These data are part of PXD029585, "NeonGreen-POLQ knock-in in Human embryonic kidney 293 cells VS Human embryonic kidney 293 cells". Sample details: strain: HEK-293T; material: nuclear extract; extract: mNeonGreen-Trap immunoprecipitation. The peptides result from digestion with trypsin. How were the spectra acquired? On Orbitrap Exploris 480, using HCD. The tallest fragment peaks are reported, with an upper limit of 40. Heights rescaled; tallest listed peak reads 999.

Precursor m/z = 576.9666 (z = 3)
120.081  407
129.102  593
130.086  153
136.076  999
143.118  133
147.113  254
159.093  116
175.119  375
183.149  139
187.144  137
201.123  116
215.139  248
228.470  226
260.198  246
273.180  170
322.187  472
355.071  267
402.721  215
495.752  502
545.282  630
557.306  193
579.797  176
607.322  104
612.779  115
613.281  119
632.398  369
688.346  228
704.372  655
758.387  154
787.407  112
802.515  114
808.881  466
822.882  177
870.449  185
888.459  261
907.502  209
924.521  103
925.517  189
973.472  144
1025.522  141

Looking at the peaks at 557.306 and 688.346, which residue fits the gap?
Measured gap 131.040 versus residue mass 131.040: a match to methionine (M).

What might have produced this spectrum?
RLTADMISHPLGDFR [0.99]

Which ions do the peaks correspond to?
[(120.081, "Imm-F"), (175.119, "y1"), (322.187, "y2"), (557.306, "b5"), (607.322, "y5"), (688.346, "b6"), (704.372, "y6"), (870.449, "b8-H2O"), (888.459, "b8"), (1025.522, "b9")]

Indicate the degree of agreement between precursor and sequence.
Calc. m/z 576.9665, error +0.1 ppm.

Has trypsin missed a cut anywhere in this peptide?
n = 1; after R1.

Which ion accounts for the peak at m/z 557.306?
Ion: b5. m/z: 557.306. Corresponds to the first 5 residues (RLTAD), charge 1+.

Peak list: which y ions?
y1, y2, y5 and y6.